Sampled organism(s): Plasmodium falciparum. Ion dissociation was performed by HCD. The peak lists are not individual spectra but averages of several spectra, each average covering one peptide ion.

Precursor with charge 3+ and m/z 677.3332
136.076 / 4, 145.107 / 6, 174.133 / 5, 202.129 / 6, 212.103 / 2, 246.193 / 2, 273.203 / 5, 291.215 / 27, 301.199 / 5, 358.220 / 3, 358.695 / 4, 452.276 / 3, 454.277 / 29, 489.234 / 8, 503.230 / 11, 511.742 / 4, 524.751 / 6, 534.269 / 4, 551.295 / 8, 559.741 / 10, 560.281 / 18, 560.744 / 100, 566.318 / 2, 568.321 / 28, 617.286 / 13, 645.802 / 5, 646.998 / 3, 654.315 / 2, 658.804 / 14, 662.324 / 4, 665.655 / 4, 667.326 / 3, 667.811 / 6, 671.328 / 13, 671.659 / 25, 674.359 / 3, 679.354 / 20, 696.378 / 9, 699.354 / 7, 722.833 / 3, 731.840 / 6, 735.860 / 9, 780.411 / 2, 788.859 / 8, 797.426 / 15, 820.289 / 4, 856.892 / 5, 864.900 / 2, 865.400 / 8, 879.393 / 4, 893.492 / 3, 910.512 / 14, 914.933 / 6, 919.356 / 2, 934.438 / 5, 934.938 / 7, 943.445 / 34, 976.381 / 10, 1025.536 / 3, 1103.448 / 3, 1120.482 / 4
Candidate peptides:
1. [iTRAQ4plex]-GVGSDRC[Carbamidomethyl]EDITQNYK[iTRAQ4plex], very strong, 99%
Mods: an iTRAQ 4-plex tag on the N-terminus, carbamidomethylation on C7 and an iTRAQ 4-plex tag on K15
Molecular formula: C78[13C]6H136N24[15N]2O30S
Calculated mass: 2028.9778 Da
Backbone bonds with an ion: 12 of 14
Residues whose order the peaks leave open: S4-D5, C7-E8
Peak annotations: immonium Y = 136.076 | intact tag = 145.107 | a1 = 174.133 | b1 = 202.129 | a2 = 273.203 | y1 = 291.215 | b2 = 301.199 | b3 = 358.220 | b6^2+ = 358.695 | y2 = 454.277 | b8^2+ = 503.230 | y3-NH3 = 551.295 | b5 = 560.281 | b9^2+ = 560.744 | y3 = 568.321 | b10^2+ = 617.286 | b11-H2O^2+ = 658.804 | b11^2+ = 667.811 | precursor-H2O^3+ = 671.328 | precursor-NH3^3+ = 671.659 | y4-NH3 = 679.354 | y4 = 696.378 | b6-NH3 = 699.354 | b12-H2O^2+ = 722.833 | b12^2+ = 731.840 | y10^2+ = 735.860 | b13^2+ = 788.859 | y5 = 797.426 | y13-NH3^2+ = 856.892 | y13^2+ = 865.400 | y6-NH3 = 893.492 | y6 = 910.512 | y14^2+ = 914.933 | y7 = 1025.536 | b9-NH3 = 1103.448 | b9 = 1120.482